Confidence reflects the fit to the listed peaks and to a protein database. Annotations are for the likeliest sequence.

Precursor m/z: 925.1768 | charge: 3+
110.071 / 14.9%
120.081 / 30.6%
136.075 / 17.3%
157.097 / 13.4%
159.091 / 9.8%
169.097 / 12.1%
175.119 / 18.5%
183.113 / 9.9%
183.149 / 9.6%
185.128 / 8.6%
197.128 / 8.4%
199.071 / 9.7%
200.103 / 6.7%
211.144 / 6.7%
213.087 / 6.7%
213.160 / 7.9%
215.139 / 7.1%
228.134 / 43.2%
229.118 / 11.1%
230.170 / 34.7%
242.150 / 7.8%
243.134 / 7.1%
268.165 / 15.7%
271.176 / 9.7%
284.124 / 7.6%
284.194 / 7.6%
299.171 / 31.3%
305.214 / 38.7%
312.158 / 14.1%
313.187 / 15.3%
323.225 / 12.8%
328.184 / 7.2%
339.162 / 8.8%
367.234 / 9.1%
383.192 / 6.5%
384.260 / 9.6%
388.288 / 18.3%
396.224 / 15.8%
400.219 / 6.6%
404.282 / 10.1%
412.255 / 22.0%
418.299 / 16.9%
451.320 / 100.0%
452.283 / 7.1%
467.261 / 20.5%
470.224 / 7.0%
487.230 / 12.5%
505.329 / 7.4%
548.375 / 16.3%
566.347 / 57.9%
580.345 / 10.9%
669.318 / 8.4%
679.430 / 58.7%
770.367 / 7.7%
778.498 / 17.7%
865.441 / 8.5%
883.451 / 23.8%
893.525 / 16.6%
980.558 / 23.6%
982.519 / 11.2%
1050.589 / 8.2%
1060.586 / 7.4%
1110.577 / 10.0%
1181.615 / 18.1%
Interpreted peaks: 451.320 (y1), 566.347 (y2), 679.430 (y3), 778.498 (y4), 893.525 (y5), 980.558 (y6), 157.097 (b2), 228.134 (b3), 299.171 (b4), 412.255 (b5), 883.451 (b10), 982.519 (b11), 1110.577 (b12), 1181.615 (b13), 865.441 (b10-H2O), 271.176 (a4), 384.260 (a5), 169.097 (internal PA), 185.128 (internal AL), 197.128 (internal LT-H2O), 200.103 (internal QA), 213.087 (internal DP), 213.160 (internal IV), 215.139 (internal LT), 229.118 (internal LD), 242.150 (internal VAA), 268.165 (internal PAV), 284.124 (internal DPA), 284.194 (internal AIV), 313.187 (internal QAI), 328.184 (internal VLD), 383.192 (internal DPAV), 396.224 (internal PAVQ), 467.261 (internal PAVQA), 580.345 (internal PAVQAI), 305.214 (intact tag)
Proposed sequence: GVAALTSDPAVQAIVLDTASDVLDK[+304.2071] (confident, 99%)
Modified residues: a TMTpro tag on K25 | Molecular formula: C115[13C]7H206N28[15N]2O42 | Precursor error: +0.2 ppm | Explained intensity: 67% | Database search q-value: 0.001 | Protein: Talin-1 (Tln1, P26039) | Location: 1137-1161 | Species: Mus musculus

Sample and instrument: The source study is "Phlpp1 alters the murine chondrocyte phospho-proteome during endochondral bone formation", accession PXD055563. The sample was sourced from Mus musculus. Sample details: material: chondrocytes; extract: total protein (unenriched); fraction: 08. Enzymatic digestion was performed using trypsin. Recorded on Orbitrap Fusion Lumos.